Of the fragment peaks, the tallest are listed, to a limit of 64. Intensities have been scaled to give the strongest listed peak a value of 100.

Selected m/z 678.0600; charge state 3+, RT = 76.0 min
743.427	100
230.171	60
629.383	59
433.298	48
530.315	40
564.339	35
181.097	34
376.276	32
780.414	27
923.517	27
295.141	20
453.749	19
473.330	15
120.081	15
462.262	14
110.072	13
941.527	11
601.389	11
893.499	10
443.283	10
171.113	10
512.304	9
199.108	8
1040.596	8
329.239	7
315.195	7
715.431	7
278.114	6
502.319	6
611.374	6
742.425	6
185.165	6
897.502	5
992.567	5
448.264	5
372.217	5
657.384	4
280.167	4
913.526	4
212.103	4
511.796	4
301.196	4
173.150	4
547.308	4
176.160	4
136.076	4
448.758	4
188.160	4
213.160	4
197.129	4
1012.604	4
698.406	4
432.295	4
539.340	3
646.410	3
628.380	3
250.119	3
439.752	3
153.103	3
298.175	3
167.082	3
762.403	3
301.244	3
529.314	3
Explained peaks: 376.28 is y1 +K[+229.1629], 433.30 is y2 +G, 564.34 is y3 +M, 780.41 is y5 +TD, 893.50 is y6 +L, 992.57 is y7 +V, 329.24 is b1 +[+229.1629]-V, 443.28 is b2 +N, 530.32 is b3 +S, 629.38 is b4 +V, 743.43 is b5 +N, 941.53 is b7 +PT, 1040.60 is b8 +V, 547.31 is y3-NH3, 762.40 is y5-H2O, 512.30 is b3-H2O, 611.37 is b4-H2O, 923.52 is b7-H2O, 301.24 is a1, 502.32 is a3, 601.39 is a4, 715.43 is a5, 913.53 is a7, 1012.60 is a8, 171.11 is internal PT-CO, 181.10 is internal PT-H2O, 185.17 is internal VL-CO, 199.11 is internal PT, 212.10 is internal NP, 213.16 is internal VL, 280.17 is internal PTV-H2O, 298.18 is internal PTV, 230.17 is whole tag
Interpretation: [+229.1629]-VNSVNPTVVLTDMGK[+229.1629] (very high)
Mods: a TMT 6/10/11-plex tag on the N-terminus and a TMT 6/10/11-plex tag on K15
Calculated mass: 2031.1440 Da
Mass error: +7.0 ppm
Intensity explained: 75%
From protein: Carbonyl reductase [NADPH] 2 (Cbr2, P08074)
Protein's organism: Mus musculus
Precursor neutral mass: 2031.158 Da
Residues the ladder does not order: P6-T7, T11-D12

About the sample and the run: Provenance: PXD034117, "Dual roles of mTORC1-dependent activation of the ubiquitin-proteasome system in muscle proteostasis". The sample comes from Mus musculus. The sample: material: skeletal muscle. The digestion used trypsin. The measurements were made on Q Exactive HF.